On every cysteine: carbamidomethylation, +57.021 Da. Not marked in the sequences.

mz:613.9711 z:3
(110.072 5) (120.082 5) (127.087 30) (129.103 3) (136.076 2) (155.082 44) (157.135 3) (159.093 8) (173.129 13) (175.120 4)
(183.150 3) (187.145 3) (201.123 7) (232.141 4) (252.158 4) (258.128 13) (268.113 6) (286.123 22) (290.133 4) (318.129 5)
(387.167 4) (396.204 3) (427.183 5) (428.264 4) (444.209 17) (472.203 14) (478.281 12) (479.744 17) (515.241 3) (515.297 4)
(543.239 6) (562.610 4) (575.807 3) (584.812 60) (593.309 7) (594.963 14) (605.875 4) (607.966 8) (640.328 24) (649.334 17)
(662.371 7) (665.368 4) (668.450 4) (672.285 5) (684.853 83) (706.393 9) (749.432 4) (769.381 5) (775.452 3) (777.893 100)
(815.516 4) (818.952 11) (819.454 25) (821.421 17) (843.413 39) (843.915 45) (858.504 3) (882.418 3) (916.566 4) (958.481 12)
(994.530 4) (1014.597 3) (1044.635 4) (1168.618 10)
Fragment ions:
175.120 → y1 +R
232.141 → y2 +G
478.281 → y4 +FV
593.309 → y5 +D
706.393 → y6 +L
821.421 → y7 +D
958.481 → y8 +H
479.744 → y8++
1168.618 → y10 +PI
584.812 → y10++
649.334 → y11++ +E
684.853 → y12++ +A
777.893 → y13++ +W
843.413 → y14++ +M
562.610 → y14+++
594.963 → y15+++ +P
155.082 → b2 +GP
286.123 → b3 +M
472.203 → b4 +W
543.239 → b5 +A
672.285 → b6 +E
882.418 → b8 +PI
575.807 → y10-H2O++
640.328 → y11-H2O++
769.381 → y13-NH3++
268.113 → b3-H2O
127.087 → a2
258.128 → a3
444.209 → a4
607.966 → p-H2O+++
290.133 → internal MW-CO
318.129 → internal MW
387.167 → internal WAE
110.072 → imm. H
120.082 → imm. F
159.093 → imm. W
843.915 → y14++ isotope
Rank 1: GPMWAEPIHDLDFVGR
Assignment confidence: 99%
Formula: C84H122N22O23S
Intensity explained: 83%
Protein: tRNA (guanine(26)-N(2))-dimethyltransferase (TRMT1, Q9NXH9)
Location: 395-410
Organism: Homo sapiens
Neutral mass: 1838.891 Da
Order not shown by the fragments: P7-I8, F13-V14

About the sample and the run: In terms of species, the sample is from Homo sapiens. These are HCD spectra.